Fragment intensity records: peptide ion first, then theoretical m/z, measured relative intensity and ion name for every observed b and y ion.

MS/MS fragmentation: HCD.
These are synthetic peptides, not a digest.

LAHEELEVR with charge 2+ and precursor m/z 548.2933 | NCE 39
774.3992 (100) (y_6)
274.1874 (60) (y_2)
456.2327 (57) (y_7++)
645.3566 (53) (y_5)
175.1190 (29) (y_1)
516.3140 (20) (y_4)
322.1874 (19) (b_3)
911.4581 (16) (y_7)
491.7513 (11) (y_8++)
580.2725 (5) (b_5)
403.2299 (5) (y_3)
982.4952 (5) (y_8)
451.2299 (3) (b_4)
185.1284 (3) (b_2)
693.3566 (2) (b_6)
822.3992 (1) (b_7)

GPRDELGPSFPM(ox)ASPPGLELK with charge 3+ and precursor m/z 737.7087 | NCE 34
753.4505 (100) (y_7)
1056.5109 (58) (b_10)
578.3076 (49) (y_11++)
911.5197 (28) (y_9)
725.3577 (26) (b_7)
909.4424 (25) (b_9)
840.4825 (24) (y_8)
1155.6078 (21) (y_11)
656.3978 (20) (y_6)
147.1128 (19) (y_1)
668.3362 (16) (b_6)
260.1969 (14) (y_2)
1058.5551 (11) (y_10)
555.2521 (10) (b_5)
426.2096 (5) (b_4)
377.2289 (4) (y_7++)
311.1826 (4) (b_3)
559.3450 (4) (y_5)
155.0815 (4) (b_2)
528.7591 (3) (b_10++)

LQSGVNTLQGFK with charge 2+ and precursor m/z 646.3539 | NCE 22
242.1499 (100) (b_2)
1050.5579 (89) (y_10)
807.4359 (18) (y_7)
589.8118 (16) (y_11++)
329.1819 (14) (b_3)
963.5258 (13) (y_9)
351.2027 (11) (y_3)
485.2718 (8) (b_5)
479.2613 (6) (y_4)
147.1128 (6) (y_1)
693.3930 (5) (y_6)
592.3453 (4) (y_5)
906.5043 (4) (y_8)
525.7825 (4) (y_10++)
941.5051 (2) (b_9)
386.2034 (2) (b_4)
1145.5950 (2) (b_11)
599.3148 (2) (b_6)
294.1812 (1) (y_2)
700.3624 (1) (b_7)
813.4465 (1) (b_8)
1178.6165 (1) (y_11)
482.2665 (1) (y_9++)
998.5266 (1) (b_10)